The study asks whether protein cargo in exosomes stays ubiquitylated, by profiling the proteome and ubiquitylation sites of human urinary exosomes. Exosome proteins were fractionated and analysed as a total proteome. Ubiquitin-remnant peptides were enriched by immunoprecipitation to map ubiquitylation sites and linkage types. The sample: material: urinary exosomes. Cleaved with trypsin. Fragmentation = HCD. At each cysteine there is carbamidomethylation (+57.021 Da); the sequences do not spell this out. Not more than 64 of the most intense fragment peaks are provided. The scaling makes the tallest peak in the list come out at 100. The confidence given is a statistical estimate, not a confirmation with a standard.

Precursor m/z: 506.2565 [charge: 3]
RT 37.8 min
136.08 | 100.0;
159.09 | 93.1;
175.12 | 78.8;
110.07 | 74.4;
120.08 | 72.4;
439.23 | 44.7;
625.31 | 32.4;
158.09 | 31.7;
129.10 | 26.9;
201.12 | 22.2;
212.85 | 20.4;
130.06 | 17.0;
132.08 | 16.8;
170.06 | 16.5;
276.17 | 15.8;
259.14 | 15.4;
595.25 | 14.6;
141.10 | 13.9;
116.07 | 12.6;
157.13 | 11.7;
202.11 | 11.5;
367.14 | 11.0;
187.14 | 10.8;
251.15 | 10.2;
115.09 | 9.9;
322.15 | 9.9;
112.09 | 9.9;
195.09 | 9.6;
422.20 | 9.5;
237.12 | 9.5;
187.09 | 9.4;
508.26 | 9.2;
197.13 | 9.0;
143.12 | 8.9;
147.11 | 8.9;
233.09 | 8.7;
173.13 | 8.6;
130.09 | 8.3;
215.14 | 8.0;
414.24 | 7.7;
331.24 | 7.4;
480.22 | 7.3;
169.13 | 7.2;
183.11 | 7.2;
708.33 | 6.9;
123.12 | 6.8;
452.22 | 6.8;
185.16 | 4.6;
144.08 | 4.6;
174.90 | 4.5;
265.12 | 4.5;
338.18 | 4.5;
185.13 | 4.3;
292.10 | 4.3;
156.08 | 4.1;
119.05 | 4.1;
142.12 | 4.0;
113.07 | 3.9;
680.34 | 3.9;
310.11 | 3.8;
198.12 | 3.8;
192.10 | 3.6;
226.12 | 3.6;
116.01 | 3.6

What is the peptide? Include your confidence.
N[Deamidated]LHGDGIALWYTR
ID confidence: very strong

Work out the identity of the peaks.
175.12 → y1 +R
276.17 → y2 +T
439.23 → y3 +Y
625.31 → y4 +W
595.25 → b6
708.33 → b7 +I
158.09 → y1-NH3
259.14 → y2-NH3
422.20 → y3-NH3
201.12 → a2
338.18 → a3
680.34 → a7
157.13 → internal-IA-CO
185.13 → internal-IA
195.09 → internal-HG
237.12 → internal-YT-CO
251.15 → internal-LH
265.12 → internal-YT
310.11 → internal-HGD
367.14 → internal-HGDG
110.07 → imm H
112.09 → imm R-NH3
136.08 → imm Y
159.09 → imm W

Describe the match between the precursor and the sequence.
The deviation from the calculated m/z of 506.2563 is +0.4 ppm.

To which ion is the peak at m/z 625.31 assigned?
That peak, m/z 625.31, is y4: the last 4 residues (WYTR), charge 1+.